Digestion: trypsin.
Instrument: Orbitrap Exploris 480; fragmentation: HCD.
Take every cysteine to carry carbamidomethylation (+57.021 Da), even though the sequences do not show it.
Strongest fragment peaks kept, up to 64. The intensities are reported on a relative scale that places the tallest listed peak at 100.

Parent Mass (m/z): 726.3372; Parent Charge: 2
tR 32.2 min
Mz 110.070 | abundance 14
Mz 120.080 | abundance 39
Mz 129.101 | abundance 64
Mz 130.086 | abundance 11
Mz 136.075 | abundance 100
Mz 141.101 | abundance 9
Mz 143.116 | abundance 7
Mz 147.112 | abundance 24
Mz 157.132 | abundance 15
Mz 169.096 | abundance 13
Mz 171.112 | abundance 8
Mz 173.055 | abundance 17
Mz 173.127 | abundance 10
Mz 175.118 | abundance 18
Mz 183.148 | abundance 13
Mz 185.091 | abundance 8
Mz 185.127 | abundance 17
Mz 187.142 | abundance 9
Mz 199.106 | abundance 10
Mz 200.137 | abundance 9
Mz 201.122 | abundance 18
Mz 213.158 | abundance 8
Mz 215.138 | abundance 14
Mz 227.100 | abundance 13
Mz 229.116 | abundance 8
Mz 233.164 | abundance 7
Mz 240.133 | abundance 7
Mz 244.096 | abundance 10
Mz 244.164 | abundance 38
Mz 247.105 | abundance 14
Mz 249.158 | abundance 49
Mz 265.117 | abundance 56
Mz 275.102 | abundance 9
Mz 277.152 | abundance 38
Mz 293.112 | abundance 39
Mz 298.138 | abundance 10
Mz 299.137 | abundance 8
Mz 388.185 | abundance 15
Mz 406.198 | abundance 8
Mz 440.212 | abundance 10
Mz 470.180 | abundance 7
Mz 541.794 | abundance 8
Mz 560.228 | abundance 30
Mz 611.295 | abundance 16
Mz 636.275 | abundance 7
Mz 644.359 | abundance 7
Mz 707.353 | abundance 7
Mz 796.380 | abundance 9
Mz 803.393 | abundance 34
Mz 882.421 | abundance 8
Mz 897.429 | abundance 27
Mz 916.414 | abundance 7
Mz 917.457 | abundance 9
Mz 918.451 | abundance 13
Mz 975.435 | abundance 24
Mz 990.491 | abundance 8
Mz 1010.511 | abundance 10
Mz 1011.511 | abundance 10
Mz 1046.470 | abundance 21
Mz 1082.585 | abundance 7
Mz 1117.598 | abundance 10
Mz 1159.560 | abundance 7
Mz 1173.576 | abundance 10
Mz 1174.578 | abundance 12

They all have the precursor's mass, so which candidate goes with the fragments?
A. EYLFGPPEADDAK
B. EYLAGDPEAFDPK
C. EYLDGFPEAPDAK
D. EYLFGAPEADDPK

Pick B, EYLAGDPEAFDPK.

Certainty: 99%
Matched peaks:
120.080: imm(F)
129.101: y1-H2O
130.086: y1-NH3
136.075: imm(Y)
147.112: y1
244.164: y2
265.117: a2
275.102: b2-H2O
293.112: b2
298.138: PEA internal
388.185: b3-H2O
406.198: b3
560.228: PEAFD internal
803.393: y7
975.435: y9
1046.470: y10
1159.560: y11
Another precursor seems to contribute: IYYITADSYAAAK, charge 2, m/z 725.36; its peaks: b2 277.152, b3 440.212, y8 796.380, y9 897.429, y10 1010.511, y11 1173.576